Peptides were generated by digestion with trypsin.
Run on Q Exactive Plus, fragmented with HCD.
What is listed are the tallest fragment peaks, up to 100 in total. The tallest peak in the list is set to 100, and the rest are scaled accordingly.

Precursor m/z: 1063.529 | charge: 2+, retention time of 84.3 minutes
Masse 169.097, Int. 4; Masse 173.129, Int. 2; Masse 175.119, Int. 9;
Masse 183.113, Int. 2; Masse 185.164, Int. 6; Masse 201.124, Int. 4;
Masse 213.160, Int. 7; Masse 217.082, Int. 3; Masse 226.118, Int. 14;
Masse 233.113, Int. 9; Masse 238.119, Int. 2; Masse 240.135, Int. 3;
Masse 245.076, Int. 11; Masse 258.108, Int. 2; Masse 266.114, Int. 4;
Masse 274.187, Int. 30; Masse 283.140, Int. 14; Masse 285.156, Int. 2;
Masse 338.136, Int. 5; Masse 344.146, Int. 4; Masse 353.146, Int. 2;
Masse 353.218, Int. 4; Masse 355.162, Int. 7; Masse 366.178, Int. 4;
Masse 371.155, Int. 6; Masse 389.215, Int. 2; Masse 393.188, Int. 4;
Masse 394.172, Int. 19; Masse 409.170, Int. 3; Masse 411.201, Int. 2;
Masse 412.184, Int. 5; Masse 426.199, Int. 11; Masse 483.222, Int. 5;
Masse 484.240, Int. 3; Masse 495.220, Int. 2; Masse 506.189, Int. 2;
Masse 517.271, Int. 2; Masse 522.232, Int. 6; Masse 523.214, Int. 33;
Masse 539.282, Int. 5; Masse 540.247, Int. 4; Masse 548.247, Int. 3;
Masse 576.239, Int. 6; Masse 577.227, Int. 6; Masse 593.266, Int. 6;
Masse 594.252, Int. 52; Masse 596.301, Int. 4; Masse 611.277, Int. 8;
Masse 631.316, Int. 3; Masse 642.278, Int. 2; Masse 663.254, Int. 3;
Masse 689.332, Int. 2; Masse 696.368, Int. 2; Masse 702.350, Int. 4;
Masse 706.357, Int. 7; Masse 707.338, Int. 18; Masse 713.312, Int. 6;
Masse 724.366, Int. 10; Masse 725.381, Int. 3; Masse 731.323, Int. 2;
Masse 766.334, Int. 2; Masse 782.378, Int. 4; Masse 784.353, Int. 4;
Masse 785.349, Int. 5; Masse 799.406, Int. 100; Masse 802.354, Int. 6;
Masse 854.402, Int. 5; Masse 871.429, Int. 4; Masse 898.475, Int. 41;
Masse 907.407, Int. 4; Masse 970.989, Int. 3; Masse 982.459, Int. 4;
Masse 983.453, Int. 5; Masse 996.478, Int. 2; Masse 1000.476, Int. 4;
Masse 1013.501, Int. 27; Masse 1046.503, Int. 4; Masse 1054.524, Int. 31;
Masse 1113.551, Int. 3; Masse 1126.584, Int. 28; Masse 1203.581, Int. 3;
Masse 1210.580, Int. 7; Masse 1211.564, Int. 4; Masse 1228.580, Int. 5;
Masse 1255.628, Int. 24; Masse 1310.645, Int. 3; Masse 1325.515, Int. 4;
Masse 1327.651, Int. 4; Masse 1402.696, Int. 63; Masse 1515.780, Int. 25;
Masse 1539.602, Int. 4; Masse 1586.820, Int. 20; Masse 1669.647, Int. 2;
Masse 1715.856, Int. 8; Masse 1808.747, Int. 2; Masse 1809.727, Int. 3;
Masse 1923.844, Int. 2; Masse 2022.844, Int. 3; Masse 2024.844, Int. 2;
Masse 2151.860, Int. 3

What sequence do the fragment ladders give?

The precursor is at m/z 1063.529, its charge is 2+, and its neutral mass is 2125.043 Da.

y ions, from the C-terminus, starting at water plus a proton (19.018):
y1 175.119: +156.101 = R
y2 274.187: +99.068 = V
y3 389.215: +115.028 = D
y4 517.271: +128.056 = Q
y5 631.316: +114.045 = N
y6 702.350: +71.034 = A
y7 799.406: +97.056 = P
y8 898.475: +99.069 = V
y9 1013.501: +115.026 = D
y10 1126.584: +113.083 = L/I
y11 1255.628: +129.044 = E
y12 1402.696: +147.068 = F
y13 1515.780: +113.084 = L/I
y14 1586.820: +71.040 = A
y15 1715.856: +129.036 = E
From the end of the y ladder to the whole peptide (MH+): 410.19 = an unassigned stretch

Take a proton (1.007) as the start and read the b series from the N-terminus:
b? 283.140: +282.133 = an unassigned stretch
b? 411.201: +128.061 = Q
b? 540.247: +129.046 = E
b? 611.277: +71.030 = A
b? 724.366: +113.089 = L/I
b? 871.429: +147.063 = F
b? 1000.476: +129.047 = E
b? 1113.551: +113.075 = L/I
b? 1228.580: +115.029 = D
b? 1327.651: +99.071 = V

What the steps support is <gap 282.133>QEALFELDVPANQDVR; they leave the rest open. L is written for L/I.

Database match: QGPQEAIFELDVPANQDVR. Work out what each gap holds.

QGP accounts for the 282.133 gap (calc. 282.133).
Calculated mass 2125.044 Da; observed 2125.043 Da.

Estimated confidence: very high, 99%
Peak assignments: y(1) = 175.119; y(2) = 274.187; y(3) = 389.215; y(4) = 517.271; y(5) = 631.316; y(6) = 702.350; y(7) = 799.406; y(8) = 898.475; y(9) = 1013.501; y(10) = 1126.584; y(11) = 1255.628; y(12) = 1402.696; y(13) = 1515.780; y(14) = 1586.820; y(15) = 1715.856; y(17)++ = 970.989; b(3) = 283.140; b(4) = 411.201; b(5) = 540.247; b(6) = 611.277; b(7) = 724.366; b(8) = 871.429; b(9) = 1000.476; b(10) = 1113.551; b(11) = 1228.580; b(12) = 1327.651; y(7)-NH3 = 782.378; y(9)-NH3 = 996.478; b(3)-NH3 = 266.114; b(4)-H2O = 393.188; b(4)-NH3 = 394.172; b(5)-H2O = 522.232; b(5)-NH3 = 523.214; b(6)-H2O = 593.266; b(6)-NH3 = 594.252; b(7)-H2O = 706.357; b(7)-NH3 = 707.338; b(8)-NH3 = 854.402; b(9)-H2O = 982.459; b(9)-NH3 = 983.453; b(11)-H2O = 1210.580; b(11)-NH3 = 1211.564; a(7) = 696.368; prec-H2O++ = 1054.524; int PA = 169.097; int PQ = 226.118; int QE = 258.108; int PQE = 355.162; int GPQE = 412.184; int PQEA = 426.199; int PQEAI = 539.282